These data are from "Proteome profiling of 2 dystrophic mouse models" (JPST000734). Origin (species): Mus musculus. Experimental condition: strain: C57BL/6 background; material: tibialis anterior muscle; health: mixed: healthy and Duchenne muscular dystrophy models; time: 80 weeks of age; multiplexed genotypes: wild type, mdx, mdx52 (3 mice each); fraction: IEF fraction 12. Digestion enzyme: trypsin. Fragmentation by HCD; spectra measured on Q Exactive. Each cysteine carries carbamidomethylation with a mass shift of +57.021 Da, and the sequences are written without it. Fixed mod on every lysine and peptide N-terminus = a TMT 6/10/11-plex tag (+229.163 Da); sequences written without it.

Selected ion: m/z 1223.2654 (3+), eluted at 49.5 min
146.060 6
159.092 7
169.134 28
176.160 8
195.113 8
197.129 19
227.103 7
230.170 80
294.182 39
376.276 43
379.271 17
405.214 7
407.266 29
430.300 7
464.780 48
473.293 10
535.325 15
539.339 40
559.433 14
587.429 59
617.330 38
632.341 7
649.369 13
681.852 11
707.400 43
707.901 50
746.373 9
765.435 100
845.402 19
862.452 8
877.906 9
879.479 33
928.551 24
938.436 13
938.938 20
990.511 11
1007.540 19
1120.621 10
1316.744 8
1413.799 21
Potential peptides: {"KPEDW(+3.99)DEEM(+15.99)DGEWEPPVIQNPEYK": "70%", "KPEDW(+3.99)DEEMDGEW(+15.99)EPPVIQNPEYK": "15%"}
Protein: Calreticulin (Calr, P14211)
Protein's organism: Mus musculus
Assigned peaks, taking the likeliest candidate: 159.09: Imm-W, 169.13: PV-28 internal, 195.11: PP internal, 197.13: PV internal, 227.10: PE internal, 230.17: intact tag, 294.18: PPV internal, 376.28: y1, 407.27: b3^2+, 464.78: b4^2+, 535.33: PPVIQ internal, 539.34: y2, 559.43: a1, 587.43: b1, 617.33: b6^2+, 649.37: PPVIQN internal, 681.85: b7^2+, 707.40: y10^2+, 707.90: y10^2+ iso1, 746.37: b8^2+, 765.44: y4, 862.45: y5-17, 879.48: y5, 928.55: b4, 990.51: y6-17, 1007.54: y6, 1120.62: y7, 1316.74: y9, 1413.80: y10